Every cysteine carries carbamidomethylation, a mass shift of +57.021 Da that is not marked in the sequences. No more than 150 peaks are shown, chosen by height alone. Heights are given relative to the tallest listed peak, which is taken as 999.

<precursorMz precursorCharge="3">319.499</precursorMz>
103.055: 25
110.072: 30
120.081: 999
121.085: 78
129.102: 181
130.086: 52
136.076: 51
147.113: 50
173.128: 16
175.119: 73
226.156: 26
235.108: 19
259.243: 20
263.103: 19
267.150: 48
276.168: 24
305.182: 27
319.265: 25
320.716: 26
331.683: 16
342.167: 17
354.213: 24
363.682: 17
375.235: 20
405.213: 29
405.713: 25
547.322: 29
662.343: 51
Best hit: FFDNKTGK (firm, 99%)
Mods: none
Matched intensity: 80%
Cleavages seen: 5 of 7
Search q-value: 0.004
From protein: Striatin-3 (STRN3, Q13033)
Protein positions: 707-714
Taxon: Homo sapiens
Measured neutral mass: 955.475 Da
Order not fixed by the main ion series: N4-K5, T6-G7
Assignments: 147.11 -> y1 | 305.18 -> y3 | 547.32 -> y5 | 662.34 -> y6 | 331.68 -> y6^2+ | 405.21 -> y7^2+ | 129.10 -> y1-H2O | 130.09 -> y1-NH3 | 267.15 -> a2 | 235.11 -> int. FD-CO | 263.10 -> int. FD | 120.08 -> imm(F) | 121.09 -> imm(F) isotope | 405.71 -> y7^2+ isotope

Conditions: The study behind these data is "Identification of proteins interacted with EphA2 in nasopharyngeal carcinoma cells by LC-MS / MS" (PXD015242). organism=Homo sapiens. Sample details: strain: 5-8F nasopharyngeal carcinoma cell line; material: cell lysate; health: nasopharyngeal carcinoma; extract: anti-EphA2 co-immunoprecipitate, SDS-PAGE in-gel tryptic digest. Protease: trypsin. Acquisition details: instrument Q Exactive, fragmentation HCD.